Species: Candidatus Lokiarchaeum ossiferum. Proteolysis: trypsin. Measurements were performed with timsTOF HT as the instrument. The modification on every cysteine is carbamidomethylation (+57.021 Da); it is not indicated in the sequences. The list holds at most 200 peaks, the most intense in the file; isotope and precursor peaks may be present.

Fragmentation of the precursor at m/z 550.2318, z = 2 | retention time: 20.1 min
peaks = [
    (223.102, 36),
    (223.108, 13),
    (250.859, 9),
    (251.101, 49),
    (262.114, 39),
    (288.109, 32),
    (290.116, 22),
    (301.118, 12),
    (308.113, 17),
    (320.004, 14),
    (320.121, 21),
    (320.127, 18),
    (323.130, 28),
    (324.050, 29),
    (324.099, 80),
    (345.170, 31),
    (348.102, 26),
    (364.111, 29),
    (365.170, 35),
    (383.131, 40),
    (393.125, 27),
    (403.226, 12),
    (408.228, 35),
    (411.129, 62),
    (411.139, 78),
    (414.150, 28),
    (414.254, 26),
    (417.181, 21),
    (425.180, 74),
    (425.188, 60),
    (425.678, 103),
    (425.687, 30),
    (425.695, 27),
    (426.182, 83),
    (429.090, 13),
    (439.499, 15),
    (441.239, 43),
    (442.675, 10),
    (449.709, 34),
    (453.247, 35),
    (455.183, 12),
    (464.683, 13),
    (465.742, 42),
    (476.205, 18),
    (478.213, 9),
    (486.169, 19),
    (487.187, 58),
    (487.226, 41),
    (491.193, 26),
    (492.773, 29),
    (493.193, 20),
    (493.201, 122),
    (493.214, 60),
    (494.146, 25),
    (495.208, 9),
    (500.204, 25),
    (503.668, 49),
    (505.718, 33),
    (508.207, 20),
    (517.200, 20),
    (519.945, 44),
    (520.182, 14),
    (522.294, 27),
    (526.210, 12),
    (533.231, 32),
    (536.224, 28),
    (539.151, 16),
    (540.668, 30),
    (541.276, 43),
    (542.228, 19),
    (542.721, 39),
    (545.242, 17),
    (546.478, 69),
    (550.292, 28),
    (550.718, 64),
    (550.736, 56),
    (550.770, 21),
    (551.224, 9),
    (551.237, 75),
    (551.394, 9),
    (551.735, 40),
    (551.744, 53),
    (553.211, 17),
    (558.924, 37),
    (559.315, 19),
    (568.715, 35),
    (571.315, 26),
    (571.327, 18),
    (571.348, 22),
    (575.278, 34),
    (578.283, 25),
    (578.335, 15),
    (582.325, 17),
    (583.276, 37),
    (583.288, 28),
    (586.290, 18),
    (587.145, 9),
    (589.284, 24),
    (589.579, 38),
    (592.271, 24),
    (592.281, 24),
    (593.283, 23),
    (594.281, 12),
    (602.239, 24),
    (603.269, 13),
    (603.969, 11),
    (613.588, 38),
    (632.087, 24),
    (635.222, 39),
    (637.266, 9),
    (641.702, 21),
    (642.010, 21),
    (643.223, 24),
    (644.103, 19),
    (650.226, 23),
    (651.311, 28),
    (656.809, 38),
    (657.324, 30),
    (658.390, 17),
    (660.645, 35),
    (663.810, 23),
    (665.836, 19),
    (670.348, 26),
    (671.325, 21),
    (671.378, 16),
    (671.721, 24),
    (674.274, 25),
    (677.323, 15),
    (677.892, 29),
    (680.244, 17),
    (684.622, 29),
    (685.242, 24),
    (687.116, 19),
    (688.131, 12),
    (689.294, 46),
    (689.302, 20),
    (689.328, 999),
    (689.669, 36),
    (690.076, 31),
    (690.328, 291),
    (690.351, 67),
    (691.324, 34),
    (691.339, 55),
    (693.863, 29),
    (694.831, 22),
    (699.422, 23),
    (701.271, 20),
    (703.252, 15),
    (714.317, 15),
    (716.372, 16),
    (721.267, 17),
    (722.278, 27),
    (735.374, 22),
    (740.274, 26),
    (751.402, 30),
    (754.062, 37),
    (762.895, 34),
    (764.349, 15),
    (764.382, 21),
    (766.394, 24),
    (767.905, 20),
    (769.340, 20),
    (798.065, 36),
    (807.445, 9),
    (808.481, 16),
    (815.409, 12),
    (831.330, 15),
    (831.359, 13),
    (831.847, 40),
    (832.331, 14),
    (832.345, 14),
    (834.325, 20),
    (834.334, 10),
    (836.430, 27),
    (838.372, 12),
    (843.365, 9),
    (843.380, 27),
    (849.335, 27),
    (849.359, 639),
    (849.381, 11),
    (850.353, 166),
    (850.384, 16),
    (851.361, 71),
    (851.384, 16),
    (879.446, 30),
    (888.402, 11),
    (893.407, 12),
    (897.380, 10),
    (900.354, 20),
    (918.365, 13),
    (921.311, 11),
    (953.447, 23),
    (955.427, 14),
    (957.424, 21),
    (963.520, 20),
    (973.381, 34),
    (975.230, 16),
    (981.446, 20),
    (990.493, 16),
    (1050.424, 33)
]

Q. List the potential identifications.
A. SYCPVCGEK 0.95

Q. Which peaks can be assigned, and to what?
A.
  689.328 y6
  849.359 y7
  690.328 y6 isotope
  493.201 y4
  324.099 YC internal
  425.180 y7 2+
  411.129 b3
  251.101 b2
  383.131 a3
  345.170 y6 2+
  393.125 b3-H2O
  592.281 y5
  671.325 y6-H2O
  831.359 y7-H2O
  223.108 a2

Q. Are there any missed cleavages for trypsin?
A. It has none.

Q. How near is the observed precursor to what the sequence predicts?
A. The theoretical value, m/z 550.2310, yields a relative error of +1.5 ppm.